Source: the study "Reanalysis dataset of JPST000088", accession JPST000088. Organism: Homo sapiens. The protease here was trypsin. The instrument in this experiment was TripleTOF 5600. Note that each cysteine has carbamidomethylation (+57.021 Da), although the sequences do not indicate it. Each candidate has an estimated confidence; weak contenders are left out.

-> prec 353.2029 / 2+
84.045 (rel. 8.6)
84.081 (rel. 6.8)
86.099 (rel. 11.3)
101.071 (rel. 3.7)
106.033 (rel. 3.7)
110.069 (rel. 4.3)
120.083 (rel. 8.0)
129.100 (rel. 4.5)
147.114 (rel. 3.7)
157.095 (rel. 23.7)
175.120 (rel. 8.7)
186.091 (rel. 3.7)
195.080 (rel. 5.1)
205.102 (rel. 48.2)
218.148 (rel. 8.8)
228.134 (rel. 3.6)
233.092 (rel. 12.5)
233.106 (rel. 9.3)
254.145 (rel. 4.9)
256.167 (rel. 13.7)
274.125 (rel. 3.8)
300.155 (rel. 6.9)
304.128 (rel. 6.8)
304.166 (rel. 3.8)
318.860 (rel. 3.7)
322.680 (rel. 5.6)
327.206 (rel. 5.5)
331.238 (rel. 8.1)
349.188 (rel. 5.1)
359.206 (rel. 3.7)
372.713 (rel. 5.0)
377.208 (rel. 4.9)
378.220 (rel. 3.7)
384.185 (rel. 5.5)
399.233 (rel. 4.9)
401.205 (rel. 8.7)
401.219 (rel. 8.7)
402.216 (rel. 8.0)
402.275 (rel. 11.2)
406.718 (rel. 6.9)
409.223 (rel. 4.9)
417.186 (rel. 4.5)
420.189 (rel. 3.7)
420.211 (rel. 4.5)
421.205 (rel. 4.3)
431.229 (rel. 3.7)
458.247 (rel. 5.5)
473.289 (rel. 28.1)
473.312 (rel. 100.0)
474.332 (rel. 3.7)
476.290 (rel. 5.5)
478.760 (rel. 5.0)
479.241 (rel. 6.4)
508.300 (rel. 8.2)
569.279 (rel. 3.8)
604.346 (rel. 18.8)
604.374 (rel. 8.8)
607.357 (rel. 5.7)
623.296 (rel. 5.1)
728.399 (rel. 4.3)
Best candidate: TMAALAK (99%)
Formula: C30H56N8O9S
Explained intensity: 45%
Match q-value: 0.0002
Annotation:
| m/z | ion |
|---|---|
| 84.081 | imm(K-17) |
| 86.099 | imm(L/I) |
| 147.114 | y1 |
| 205.102 | a2 |
| 218.148 | y2 |
| 233.092 | b2 |
| 256.167 | int(AAL) |
| 304.128 | b3 |
| 331.238 | y3 |
| 402.275 | y4 |
| 473.312 | y5 |
| 604.346 | y6 |